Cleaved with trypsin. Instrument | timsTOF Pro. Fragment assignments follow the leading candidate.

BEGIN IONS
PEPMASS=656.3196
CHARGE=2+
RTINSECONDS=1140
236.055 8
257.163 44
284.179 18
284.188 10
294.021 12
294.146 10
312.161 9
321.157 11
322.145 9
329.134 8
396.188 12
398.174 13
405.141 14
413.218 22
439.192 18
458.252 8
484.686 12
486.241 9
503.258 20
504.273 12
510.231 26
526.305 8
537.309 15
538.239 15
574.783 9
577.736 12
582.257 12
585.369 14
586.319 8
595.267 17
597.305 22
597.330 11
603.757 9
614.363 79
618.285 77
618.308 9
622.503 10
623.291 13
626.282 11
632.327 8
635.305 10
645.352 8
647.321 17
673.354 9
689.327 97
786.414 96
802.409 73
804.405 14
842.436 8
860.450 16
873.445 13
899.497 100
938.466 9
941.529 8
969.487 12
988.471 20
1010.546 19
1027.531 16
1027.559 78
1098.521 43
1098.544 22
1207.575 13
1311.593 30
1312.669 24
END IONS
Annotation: y6 = 689.327 | y5 = 618.285 | y7 = 802.409 | y10 = 1098.521 | b5 = 510.231 | y4 = 503.258 | b4 = 439.192 | precursor-H2O++ = 647.321 | y8 = 873.445 | internal VQD(-18.01)A = 396.188
First choice: NVQD(-18.01)AIADAEQR
How sure: long shot, 30%
Lower-ranked matches: anything else (likely, 70%)
Measured neutral mass: 1310.625 Da